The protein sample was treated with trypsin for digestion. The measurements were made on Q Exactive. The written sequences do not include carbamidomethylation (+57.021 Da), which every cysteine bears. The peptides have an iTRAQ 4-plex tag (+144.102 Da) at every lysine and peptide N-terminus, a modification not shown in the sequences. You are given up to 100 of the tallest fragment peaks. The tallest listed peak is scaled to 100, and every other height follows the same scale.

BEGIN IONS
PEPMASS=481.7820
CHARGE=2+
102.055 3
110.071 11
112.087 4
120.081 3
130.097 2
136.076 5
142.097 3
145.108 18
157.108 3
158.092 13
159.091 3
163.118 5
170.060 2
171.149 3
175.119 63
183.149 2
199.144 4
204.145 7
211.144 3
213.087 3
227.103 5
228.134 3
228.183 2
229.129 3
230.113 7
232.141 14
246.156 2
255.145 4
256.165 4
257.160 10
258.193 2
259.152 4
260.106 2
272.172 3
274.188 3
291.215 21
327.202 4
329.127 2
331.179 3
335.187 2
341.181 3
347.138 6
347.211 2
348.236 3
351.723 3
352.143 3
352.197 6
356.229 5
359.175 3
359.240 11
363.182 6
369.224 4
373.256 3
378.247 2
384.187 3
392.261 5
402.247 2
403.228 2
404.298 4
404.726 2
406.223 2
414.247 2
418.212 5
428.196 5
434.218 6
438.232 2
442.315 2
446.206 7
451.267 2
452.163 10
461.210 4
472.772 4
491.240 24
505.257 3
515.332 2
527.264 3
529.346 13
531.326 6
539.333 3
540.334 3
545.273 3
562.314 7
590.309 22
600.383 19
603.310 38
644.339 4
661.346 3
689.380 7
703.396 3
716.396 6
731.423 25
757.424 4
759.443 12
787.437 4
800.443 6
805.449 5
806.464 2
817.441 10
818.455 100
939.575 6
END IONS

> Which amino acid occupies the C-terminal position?
Arginine, written R.

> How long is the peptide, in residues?
8 residues.

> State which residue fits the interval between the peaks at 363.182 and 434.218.
Taking the difference yields 71.036, in agreement with alanine (A), residue mass 71.037.

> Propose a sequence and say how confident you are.
M[Oxidation]AAALAVR
Probability correct: 98%

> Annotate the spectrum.
112.087: imm. R-NH3 | 145.108: whole tag | 157.108: y1-H2O | 158.092: y1-NH3 | 175.119: y1 | 256.165: int. AAL | 257.160: y2-NH3 | 274.188: y2 | 327.202: int. AAAL | 335.187: a2 | 363.182: b2 | 406.223: a3 | 434.218: b3 | 505.257: b4 | 529.346: y5 | 600.383: y6 | 689.380: b6

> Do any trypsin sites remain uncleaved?
The peptide contains none.

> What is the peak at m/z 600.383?
m/z: 600.383 | Ion: y6 | Description: the last 6 residues (AALAVR), charge 1+

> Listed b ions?
b2, b3, b4 and b6.

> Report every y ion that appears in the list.
y1, y2, y5 and y6.